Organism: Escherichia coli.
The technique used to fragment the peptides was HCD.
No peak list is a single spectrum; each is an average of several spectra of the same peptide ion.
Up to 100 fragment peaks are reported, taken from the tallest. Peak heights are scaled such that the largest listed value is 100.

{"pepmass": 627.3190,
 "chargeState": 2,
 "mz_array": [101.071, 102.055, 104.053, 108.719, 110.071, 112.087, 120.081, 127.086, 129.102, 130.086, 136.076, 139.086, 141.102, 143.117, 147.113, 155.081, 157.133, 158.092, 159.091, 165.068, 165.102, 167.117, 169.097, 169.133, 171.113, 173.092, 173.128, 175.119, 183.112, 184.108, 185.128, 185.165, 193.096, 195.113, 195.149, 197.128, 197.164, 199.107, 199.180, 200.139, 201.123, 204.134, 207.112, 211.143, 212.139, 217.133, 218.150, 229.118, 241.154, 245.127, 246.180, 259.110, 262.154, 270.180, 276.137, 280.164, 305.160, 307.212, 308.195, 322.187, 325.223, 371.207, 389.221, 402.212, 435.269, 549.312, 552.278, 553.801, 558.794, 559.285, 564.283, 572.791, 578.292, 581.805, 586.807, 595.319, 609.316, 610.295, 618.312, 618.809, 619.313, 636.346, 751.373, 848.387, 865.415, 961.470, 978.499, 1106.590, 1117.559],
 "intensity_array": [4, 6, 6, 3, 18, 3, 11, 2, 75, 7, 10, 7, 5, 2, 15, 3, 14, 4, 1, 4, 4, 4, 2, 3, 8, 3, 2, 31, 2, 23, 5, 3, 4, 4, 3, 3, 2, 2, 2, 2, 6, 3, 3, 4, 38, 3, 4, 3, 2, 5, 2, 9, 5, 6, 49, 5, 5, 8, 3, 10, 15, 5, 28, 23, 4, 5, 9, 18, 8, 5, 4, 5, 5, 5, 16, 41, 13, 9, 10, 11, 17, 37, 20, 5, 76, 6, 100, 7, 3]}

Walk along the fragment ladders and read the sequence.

Precursor m/z 627.3190, charge 2+, neutral mass 1252.623 Da.

From a start of water plus a proton (19.018), the y ions read from the C-terminal end:
y1 175.119: +156.101 = R
y2 322.187: +147.068 = F
y3 435.269: +113.082 = L/I
y4 549.312: +114.043 = N
y5 636.346: +87.034 = S
y6 751.373: +115.027 = D
y7 865.415: +114.042 = N
y8 978.499: +113.084 = L/I
y9 1106.590: +128.091 = K
Interval from the last y ion to the full peptide (MH+): 147.04 = M(+15.99)

From a start of one proton (1.007), the b ions read from the N-terminal end:
b2 276.137: +275.130 = a gap that fits F + Q, or K + M(+15.99) (order open)
b3 389.221: +113.084 = L/I

The peptide in the match is M[Oxidation]KLNDSNLFR, at 1252.623 Da by calculation. Caveat: nothing in these steps tells L from I.

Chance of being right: 99%
Annotation: immonium M at 104.05, immonium R-NH3 at 112.09, immonium F at 120.08, y1-NH3 at 158.09, y1 at 175.12, b2-CH4SO at 212.14, b2-NH3 at 259.11, b2 at 276.14, y2-NH3 at 305.16, y2 at 322.19, b3-CH4SO at 325.22, b3-H2O at 371.21, b3 at 389.22, y3 at 435.27, y4 at 549.31, y9(2+) at 553.80, prec-CH4SO(2+) at 595.32, prec-NH3(2+) at 618.81, y5-NH3 at 619.31, y5 at 636.35, y6 at 751.37, y7-NH3 at 848.39, y7 at 865.42, y8-NH3 at 961.47, y8 at 978.50, y9 at 1106.59